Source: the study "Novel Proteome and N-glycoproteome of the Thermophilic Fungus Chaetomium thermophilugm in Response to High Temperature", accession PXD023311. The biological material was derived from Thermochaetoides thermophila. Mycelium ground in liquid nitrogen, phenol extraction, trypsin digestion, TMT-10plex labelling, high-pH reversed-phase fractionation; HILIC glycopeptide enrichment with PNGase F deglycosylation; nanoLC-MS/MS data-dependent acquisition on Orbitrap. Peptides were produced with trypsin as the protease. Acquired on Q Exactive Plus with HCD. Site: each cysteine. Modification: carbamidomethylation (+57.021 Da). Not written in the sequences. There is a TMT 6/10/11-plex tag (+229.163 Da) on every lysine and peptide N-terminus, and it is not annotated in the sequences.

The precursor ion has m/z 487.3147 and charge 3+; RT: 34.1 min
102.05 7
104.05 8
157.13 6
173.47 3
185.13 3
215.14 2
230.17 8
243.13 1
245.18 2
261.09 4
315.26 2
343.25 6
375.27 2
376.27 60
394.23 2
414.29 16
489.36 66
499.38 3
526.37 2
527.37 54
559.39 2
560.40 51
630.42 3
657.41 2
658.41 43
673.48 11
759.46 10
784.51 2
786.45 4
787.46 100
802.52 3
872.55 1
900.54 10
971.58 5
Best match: IALMELALK 99%
Modifications: only the fixed ones
Elemental formula: C62[13C]8H124N12[15N]2O16S
Error: -1.8 ppm
Bonds covered: 8 of 8
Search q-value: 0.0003
Source protein: Phosphatidylinositol transfer protein SFH5 (CTHT_0000520, G0RXV4)
Residues: 222-230
Residues the ladder does not order: none
Fragment ions: 787.46 = b5; 489.36 = y2; 376.27 = y1; 527.37 = b3; 560.40 = y3; 658.41 = b4; 414.29 = b2; 673.48 = y4; 900.54 = b6; 759.46 = a5; 104.05 = Imm-M; 230.17 = whole tag; 102.05 = Imm-E; 157.13 = int. AL-CO; 343.25 = b1; 971.58 = b7; 261.09 = int. ME; 802.52 = y5; 499.38 = a3; 185.13 = int. AL; 630.42 = a4; 315.26 = a1; 215.14 = int. EL-CO; 245.18 = y2^2+; 784.51 = y5-H2O; 872.55 = a6; 243.13 = int. EL